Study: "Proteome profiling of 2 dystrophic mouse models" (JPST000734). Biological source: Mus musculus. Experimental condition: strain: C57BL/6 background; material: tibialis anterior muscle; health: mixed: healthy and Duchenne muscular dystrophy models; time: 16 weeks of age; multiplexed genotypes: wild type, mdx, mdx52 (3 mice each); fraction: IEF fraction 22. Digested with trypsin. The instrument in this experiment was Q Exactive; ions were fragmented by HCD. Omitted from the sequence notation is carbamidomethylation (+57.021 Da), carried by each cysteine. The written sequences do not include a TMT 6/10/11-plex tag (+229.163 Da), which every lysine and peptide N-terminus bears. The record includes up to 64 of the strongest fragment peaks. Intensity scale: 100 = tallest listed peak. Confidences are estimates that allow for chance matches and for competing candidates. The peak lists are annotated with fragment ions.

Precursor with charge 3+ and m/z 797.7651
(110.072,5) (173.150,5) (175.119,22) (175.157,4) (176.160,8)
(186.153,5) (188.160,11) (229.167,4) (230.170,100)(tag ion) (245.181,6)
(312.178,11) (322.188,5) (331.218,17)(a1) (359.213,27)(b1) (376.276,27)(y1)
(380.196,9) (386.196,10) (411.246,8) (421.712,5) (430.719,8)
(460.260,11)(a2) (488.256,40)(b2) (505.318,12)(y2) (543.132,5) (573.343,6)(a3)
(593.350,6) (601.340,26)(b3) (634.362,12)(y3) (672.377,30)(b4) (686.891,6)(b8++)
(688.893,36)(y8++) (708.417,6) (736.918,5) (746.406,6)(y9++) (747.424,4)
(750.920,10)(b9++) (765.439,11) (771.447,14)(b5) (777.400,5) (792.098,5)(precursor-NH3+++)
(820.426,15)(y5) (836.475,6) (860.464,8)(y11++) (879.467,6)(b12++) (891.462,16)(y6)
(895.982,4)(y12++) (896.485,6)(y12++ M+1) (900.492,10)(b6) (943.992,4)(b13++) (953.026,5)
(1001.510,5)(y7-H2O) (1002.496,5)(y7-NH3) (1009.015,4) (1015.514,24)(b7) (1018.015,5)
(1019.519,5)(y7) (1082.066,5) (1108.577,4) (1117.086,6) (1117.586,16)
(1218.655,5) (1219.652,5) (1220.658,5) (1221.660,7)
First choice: EELAVEDKQAGEEEK
Posterior probability: 0.99
Next best: none
Error: -2.1 ppm | Cleavages seen: 13 of 14 | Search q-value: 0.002 | Taxon: Mus musculus